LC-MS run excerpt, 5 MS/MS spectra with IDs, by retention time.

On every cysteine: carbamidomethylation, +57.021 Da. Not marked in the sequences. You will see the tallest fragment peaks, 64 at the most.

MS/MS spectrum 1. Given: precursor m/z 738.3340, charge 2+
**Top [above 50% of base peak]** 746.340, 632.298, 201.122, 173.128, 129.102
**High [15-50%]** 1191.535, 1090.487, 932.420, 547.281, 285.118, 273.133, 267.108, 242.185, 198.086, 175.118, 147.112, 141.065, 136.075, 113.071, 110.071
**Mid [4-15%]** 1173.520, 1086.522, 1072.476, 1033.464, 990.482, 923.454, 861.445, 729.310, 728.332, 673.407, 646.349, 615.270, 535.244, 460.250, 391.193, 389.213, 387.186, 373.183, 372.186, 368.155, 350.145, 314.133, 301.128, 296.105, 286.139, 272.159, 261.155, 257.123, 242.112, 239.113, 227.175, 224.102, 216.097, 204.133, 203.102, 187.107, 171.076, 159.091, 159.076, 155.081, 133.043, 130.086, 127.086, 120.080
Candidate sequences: {"[Carbamyl]-PGSTGTWNPGSSER": 0.99}
Mass error: +6.6 ppm; Order not shown by the fragments: G10-S11, S12-E13
Peak labels: 632.298 (y6+) | 746.340 (y7+) | 113.071 (a1+) | 198.086 (b2+) | 141.065 (b1+) | 175.118 (y1+) | 932.420 (y8+) | 1090.487 (y10+) | 267.108 (b3-H2O+) | 285.118 (b3+) | 1191.535 (y11+) | 273.133 (WN-CO internal) | 159.091 (imm. W) | 301.128 (WN internal) | 1033.464 (y9+) | 368.155 (b4-H2O+) | 155.081 (PG internal) | 615.270 (y6-NH3+) | 257.123 (a3+) | 242.112 (PGS internal) | 391.193 (y3+) | 373.183 (y3-H2O+) | 1072.476 (y10-H2O+) | 127.086 (PG-CO internal) | 1173.520 (y11-H2O+) | 159.076 (TG internal) | 224.102 (PGS-H2O internal) | 728.332 (y7-H2O+) | 535.244 (y5+)

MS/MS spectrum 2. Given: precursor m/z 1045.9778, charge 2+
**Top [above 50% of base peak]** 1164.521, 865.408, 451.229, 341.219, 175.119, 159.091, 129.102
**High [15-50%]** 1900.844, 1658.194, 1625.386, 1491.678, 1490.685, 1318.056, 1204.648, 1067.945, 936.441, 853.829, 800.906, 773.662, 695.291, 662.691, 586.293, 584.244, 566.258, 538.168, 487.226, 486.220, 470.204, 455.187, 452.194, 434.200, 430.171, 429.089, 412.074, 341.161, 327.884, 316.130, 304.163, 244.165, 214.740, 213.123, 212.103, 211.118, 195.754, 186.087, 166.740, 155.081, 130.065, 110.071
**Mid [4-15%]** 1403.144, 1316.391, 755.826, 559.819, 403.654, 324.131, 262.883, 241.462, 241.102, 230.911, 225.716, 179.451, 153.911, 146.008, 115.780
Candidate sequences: {"[Carbamyl]-KWENPTQNNAGLEDFER": 0.99}
Mass error: -2.1 ppm; Order not shown by the fragments: K1-E3, P5-Q7, G11-L12
Peak labels: 451.229 (y3+) | 175.119 (y1+) | 1164.521 (y10+) | 865.408 (y7+) | 159.091 (imm. W) | 566.258 (y4+) | 341.161 (b2-NH3+) | 936.441 (y8+) | 584.244 (b4-NH3+) | 1491.678 (y13+ M+1) | 470.204 (b3-NH3+) | 487.226 (b3+) | 1490.685 (y13+) | 430.171 (WEN internal) | 304.163 (y2+) | 434.200 (y3-NH3+) | 695.291 (y5+)

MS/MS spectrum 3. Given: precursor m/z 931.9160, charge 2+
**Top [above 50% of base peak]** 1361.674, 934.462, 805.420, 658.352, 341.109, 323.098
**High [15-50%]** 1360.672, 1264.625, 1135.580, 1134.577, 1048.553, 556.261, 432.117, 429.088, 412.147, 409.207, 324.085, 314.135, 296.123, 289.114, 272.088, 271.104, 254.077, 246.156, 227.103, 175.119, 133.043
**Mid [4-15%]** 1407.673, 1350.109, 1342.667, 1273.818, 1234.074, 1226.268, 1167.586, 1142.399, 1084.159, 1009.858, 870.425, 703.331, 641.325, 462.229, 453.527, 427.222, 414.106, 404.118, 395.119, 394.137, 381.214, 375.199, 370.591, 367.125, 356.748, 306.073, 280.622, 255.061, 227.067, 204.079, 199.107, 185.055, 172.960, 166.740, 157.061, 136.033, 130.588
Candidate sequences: {"[Acetyl]-DNCAPESIEFPVSEAR": 0.99}
Mass error: +1.2 ppm; Order not shown by the fragments: D1-N2, P5-E6, S7-I8, P11-V12
Peak labels: 658.352 (y6+) | 805.420 (y7+) | 934.462 (y8+) | 175.119 (y1+) | 272.088 (b2+) | 432.117 (b3+) | 1360.672 (y12+) | 246.156 (y2+) | 254.077 (b2-H2O+) | 296.123 (PES-H2O internal) | 314.135 (PES internal) | 133.043 (imm. C(cam)) | 556.261 (PESIE internal) | 1134.577 (y10+) | 375.199 (y3+) | 462.229 (y4+) | 703.331 (PESIEF internal) | 255.061 (b2-NH3+) | 414.106 (b3-H2O+) | 641.325 (y6-NH3+) | 1342.667 (y12-H2O+)

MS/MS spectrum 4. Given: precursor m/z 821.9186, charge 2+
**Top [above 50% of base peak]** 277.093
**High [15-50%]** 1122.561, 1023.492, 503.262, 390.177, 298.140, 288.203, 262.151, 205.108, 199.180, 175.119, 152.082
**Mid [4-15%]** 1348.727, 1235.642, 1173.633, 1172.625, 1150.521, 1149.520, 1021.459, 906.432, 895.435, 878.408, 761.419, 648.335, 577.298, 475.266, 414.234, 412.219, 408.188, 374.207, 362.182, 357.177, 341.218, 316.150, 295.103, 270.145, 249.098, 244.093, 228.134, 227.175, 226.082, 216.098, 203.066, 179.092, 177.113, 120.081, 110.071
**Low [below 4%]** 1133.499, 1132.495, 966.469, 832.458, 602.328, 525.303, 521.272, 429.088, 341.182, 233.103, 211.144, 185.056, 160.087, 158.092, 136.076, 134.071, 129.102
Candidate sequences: {"[Acetyl]-HDLLVGAPLYMESR": 0.99}
Mass error: +2.5 ppm; Order not shown by the fragments: H1-D2, P8-E12
Peak labels: 277.093 (b2-H2O+) | 390.177 (b3-H2O+) | 1023.492 (y9+) | 199.180 (LL-CO internal) | 1122.561 (y10+) | 503.262 (b4-H2O+) | 175.119 (y1+) | 152.082 (a1+) | 262.151 (y2+) | 895.435 (y7+) | 1348.727 (y12+) | 295.103 (b2+) | 227.175 (LL internal) | 1235.642 (y11+) | 341.218 (LVGA internal) | 408.188 (b3+) | 110.071 (imm. H) | 374.207 (PLY internal) | 228.134 (VGA internal) | 878.408 (y7-NH3+) | 136.076 (imm. Y) | 966.469 (y8+) | 158.092 (y1-NH3+) | 521.272 (b4+) | 211.144 (PL internal) | 602.328 (b5-H2O+)

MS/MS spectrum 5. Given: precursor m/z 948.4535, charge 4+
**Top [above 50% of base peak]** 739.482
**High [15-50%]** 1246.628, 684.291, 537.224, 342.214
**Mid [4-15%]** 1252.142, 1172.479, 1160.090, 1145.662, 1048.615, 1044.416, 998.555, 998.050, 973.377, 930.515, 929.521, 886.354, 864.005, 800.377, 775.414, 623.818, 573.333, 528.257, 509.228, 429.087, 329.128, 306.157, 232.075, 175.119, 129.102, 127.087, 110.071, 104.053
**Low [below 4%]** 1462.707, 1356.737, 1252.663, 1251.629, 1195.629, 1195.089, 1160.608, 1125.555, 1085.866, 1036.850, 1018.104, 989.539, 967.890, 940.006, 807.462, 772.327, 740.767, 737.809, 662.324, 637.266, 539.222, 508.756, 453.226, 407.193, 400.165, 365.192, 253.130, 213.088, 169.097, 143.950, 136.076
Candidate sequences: {"[Carbamyl]-GMPAHFSDSAQTEACYHMLSRPQPPPDPLLLQR": 0.99}
Mass error: +0.9 ppm; Order not shown by the fragments: G1-M2, S7-D8, E13-Y16, S20-Q23, P25-D27, P28-Q32
Peak labels: 739.482 (y6+) | 537.224 (b5+) | 684.291 (b6+) | 998.555 (y17++ M+1) | 886.354 (b8+) | 104.053 (imm. M) | 110.071 (imm. H) | 329.128 (b3+) | 1145.662 (y10+) | 175.119 (y1+) | 509.228 (a5+) | 1044.416 (b10+) | 232.075 (b2+) | 306.157 (PAH internal) | 864.005 (y15++) | 1172.479 (b11+) | 998.050 (y17++) | 573.333 (y10++) | 929.521 (y16++) | 1048.615 (y9+) | 973.377 (b9+) | 400.165 (b4+) | 136.076 (imm. Y) | 407.193 (PPPD internal) | 213.088 (PD internal) | 453.226 (PAHF internal) | 807.462 (y14++) | 989.539 (y17-NH3++) | 1018.104 (b27+++) | 637.266 (b12++) | 169.097 (PA internal)

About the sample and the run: Sample origin: Homo sapiens. The sample: clinical group: histologically normal; time: adult; material: platelets; extract: basic reversed-phase peptide fractionation; method: basic reversed-phase fractionation, LTQ Orbitrap Velos; fraction: 21. The protease here was trypsin. The fragmentation method was HCD.